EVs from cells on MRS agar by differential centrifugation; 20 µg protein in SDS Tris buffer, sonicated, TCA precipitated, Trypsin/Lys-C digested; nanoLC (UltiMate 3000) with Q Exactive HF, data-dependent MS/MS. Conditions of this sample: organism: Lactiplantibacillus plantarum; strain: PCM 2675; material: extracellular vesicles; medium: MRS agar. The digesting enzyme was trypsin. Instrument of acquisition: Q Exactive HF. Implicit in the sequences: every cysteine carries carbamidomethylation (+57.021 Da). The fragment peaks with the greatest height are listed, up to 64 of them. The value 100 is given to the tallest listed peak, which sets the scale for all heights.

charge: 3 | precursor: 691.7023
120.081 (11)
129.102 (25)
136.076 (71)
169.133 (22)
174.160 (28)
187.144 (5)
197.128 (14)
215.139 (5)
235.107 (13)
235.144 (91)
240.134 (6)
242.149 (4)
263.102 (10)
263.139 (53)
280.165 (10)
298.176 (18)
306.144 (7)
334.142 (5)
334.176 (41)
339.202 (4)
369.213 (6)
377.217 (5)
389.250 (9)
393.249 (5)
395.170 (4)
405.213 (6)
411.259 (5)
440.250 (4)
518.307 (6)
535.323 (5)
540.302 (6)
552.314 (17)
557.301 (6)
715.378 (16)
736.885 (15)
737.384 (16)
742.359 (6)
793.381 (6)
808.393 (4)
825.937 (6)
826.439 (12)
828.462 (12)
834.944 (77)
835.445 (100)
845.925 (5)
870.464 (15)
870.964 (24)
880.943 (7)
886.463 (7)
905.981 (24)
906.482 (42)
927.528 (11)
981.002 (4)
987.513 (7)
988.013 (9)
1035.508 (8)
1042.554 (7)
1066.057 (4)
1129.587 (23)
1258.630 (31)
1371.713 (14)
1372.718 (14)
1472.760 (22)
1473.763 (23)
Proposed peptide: VYAAPVTIESDVLYYNKK (99%)
Molecular formula: C97H149N21O29
Calculated monoisotopic mass: 2072.0830 Da
Precursor mass error: +1.0 ppm
Intensity explained: 87%
Bonds covered: 14 of 17
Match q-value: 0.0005
Neutral mass: 2072.085 Da
Order taken from the database: P5-V6, N16-K18
Identified fragments:
120.081 (11) <?>
129.102 (25) <y1-H2O>
136.076 (71) <Y immonium>
169.133 (22) <int. PV-CO>
174.160 (28) <?>
187.144 (5) <int. TI-CO>
197.128 (14) <int. PV>
215.139 (5) <int. TI>
235.107 (13) <int. YA>
235.144 (91) <a2>
240.134 (6) <int. AAP>
242.149 (4) <?>
263.102 (10) <?>
263.139 (53) <b2>
280.165 (10) <int. PVT-H2O>
298.176 (18) <int. PVT>
306.144 (7) <int. YAA>
334.142 (5) <?>
334.176 (41) <b3>
339.202 (4) <int. AAPV>
369.213 (6) <int. APVT>
377.217 (5) <a4>
389.250 (9) <y3>
393.249 (5) <?>
395.170 (4) <?>
405.213 (6) <b4>
411.259 (5) <int. PVTI>
440.250 (4) <?>
518.307 (6) <?>
535.323 (5) <?>
540.302 (6) <int. PVTIE>
552.314 (17) <y4>
557.301 (6) <?>
715.378 (16) <y5>
736.885 (15) <y12^2>
737.384 (16) <y12^2 M+1>
742.359 (6) <?>
793.381 (6) <?>
808.393 (4) <?>
825.937 (6) <y14-H2O^2>
826.439 (12) <y14-NH3^2>
828.462 (12) <y6>
834.944 (77) <y14^2>
835.445 (100) <y14^2 M+1>
845.925 (5) <?>
870.464 (15) <y15^2>
870.964 (24) <y15^2 M+1>
880.943 (7) <?>
886.463 (7) <?>
905.981 (24) <y16^2>
906.482 (42) <y16^2 M+1>
927.528 (11) <y7>
981.002 (4) <?>
987.513 (7) <y17^2>
988.013 (9) <y17^2 M+1>
1035.508 (8) <?>
1042.554 (7) <y8>
1066.057 (4) <?>
1129.587 (23) <y9>
1258.630 (31) <y10>
1371.713 (14) <y11>
1372.718 (14) <y11 M+1>
1472.760 (22) <y12>
1473.763 (23) <y12 M+1>